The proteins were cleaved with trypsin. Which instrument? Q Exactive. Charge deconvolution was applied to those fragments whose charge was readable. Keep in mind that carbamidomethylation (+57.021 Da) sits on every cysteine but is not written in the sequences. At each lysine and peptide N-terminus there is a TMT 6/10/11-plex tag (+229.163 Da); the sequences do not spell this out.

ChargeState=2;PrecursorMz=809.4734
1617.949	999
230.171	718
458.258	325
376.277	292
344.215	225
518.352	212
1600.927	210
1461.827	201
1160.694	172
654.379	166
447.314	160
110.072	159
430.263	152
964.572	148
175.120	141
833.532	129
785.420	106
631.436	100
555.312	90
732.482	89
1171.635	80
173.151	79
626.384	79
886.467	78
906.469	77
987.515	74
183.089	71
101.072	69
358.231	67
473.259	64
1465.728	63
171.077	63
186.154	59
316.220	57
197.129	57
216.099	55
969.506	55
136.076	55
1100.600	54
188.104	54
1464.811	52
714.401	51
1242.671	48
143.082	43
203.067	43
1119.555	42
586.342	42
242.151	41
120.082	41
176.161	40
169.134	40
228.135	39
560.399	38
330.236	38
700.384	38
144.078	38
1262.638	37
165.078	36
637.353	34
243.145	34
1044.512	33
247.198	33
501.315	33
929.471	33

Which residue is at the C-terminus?
Lysine [K].

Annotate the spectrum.
1617.95 -> parent, 230.17 -> intact tag, 458.26 -> b2, 376.28 -> y1, 344.22 -> b1, 518.35 -> y3, 1160.69 -> y9, 654.38 -> b4, 447.31 -> y2, 430.26 -> a2, 964.57 -> y7, 833.53 -> y6, 785.42 -> b5, 631.44 -> y4, 555.31 -> b3, 732.48 -> y5, 1171.64 -> b9, 626.38 -> a4, 886.47 -> b6, 987.52 -> b7, 358.23 -> y5-NH3++, 316.22 -> a1, 197.13 -> PV internal, 969.51 -> b7-H2O, 1100.60 -> b8, 1242.67 -> b10, 143.08 -> AA internal, 169.13 -> PV-CO internal, 637.35 -> b4-NH3

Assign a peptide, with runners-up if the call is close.
- NNPVMTTIAAK (prob. 0.99)

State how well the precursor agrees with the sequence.
Since the calculated m/z is 809.4736, the error works out to -0.2 ppm.